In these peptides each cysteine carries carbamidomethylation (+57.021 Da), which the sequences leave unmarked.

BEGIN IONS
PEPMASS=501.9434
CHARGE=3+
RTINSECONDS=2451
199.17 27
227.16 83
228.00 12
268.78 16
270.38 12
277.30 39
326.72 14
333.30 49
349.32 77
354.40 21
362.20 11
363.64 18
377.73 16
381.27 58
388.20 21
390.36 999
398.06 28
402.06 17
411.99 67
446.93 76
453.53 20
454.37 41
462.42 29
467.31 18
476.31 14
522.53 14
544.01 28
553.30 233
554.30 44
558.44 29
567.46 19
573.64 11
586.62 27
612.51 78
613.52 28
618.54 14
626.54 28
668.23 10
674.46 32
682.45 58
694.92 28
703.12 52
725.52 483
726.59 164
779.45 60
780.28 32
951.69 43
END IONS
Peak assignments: 277.30 -> y_5++ | 333.30 -> y_3 | 354.40 -> b_7-H2O++ | 381.27 -> y_7-H2O++ | 390.36 -> y_4 | 446.93 -> y_8++ | 553.30 -> y_5 | 554.30 -> y_5 M+1 | 586.62 -> b_11++ | 612.51 -> b_6 | 613.52 -> b_6 M+1 | 674.46 -> y_12++ | 682.45 -> y_6 | 703.12 -> y_13++ | 725.52 -> b_7 | 726.59 -> b_7 M+1 | 779.45 -> y_7 | 780.28 -> y_7 M+1 | 951.69 -> b_9
Candidates:
  VGDKVLLPEYGGTR, probability 0.99
Modified residues: none
Calculated mass: 1502.8093 Da
Share of listed intensity explained: 78%
Measured neutral mass: 1502.808 Da

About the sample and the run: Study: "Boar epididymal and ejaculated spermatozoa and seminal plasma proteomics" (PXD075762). Sampled organism(s): Sus scrofa domesticus. Sample details: strain: Pietrain; material: epididymal spermatozoa; health: mature fertile; fraction: gel band 19; extract: SDS extraction, SDS-PAGE in-gel tryptic digest. The proteins were cleaved with trypsin. Instrument used: LTQ Orbitrap Velos. Fragmentation used: CID. MS2 resolution: low (0.5 m/z tolerance).